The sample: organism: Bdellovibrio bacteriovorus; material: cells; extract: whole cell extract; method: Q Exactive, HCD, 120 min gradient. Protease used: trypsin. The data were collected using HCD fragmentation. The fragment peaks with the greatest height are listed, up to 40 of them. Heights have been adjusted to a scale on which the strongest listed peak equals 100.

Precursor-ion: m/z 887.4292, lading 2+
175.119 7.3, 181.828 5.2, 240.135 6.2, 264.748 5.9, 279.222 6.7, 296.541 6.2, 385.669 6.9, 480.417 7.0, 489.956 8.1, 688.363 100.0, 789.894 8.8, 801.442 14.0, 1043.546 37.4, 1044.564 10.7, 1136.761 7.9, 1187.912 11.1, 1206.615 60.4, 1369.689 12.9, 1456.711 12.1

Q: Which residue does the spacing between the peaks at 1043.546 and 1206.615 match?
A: That is a gap of 163.069, so it matches tyrosine (Y) (residue mass 163.063).

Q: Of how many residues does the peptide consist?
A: A total of 15 residues.

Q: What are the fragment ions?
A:
mz,ion
175.119,y1 +R
688.363,y6
801.442,y7 +L
1043.546,y9 +NQ
1206.615,y10 +Y
1369.689,y11 +Y
1456.711,y12 +S

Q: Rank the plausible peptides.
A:
1. IGM[+15.9949]SYYNQLPSTIDR	99%

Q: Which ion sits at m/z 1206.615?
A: m/z 1206.615 = y10; the last 10 residues (YNQLPSTIDR), charge 1+.

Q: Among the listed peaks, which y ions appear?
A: y1, y6, y7, y9, y10, y11 and y12.

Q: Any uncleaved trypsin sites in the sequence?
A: Count: 0.

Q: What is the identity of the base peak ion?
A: It is y6 at m/z 688.363: the last 6 residues (PSTIDR), charge 1+.